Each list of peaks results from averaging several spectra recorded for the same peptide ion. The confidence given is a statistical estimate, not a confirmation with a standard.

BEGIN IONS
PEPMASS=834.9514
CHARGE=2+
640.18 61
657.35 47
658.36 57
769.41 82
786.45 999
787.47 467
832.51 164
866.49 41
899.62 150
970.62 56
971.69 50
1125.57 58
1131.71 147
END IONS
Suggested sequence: LLN(deam)ENNALPPLANFK 0.20 / LLNEN(deam)NALPPLANFK 0.20 / LLNENN(deam)ALPPLANFK 0.20 / another sequence or form 0.40
Peak identities (best match):
m/z 786.45: y7
m/z 899.62: y8
m/z 970.62: y9
m/z 866.49: b8-NH3
m/z 769.41: y7-NH3 or y14-H2O²⁺
m/z 787.47: y7+i

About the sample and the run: The sample analysed here came from Escherichia coli. Fragmentation used: HCD. Fragments were measured at unit resolution, so match them within 0.5 m/z.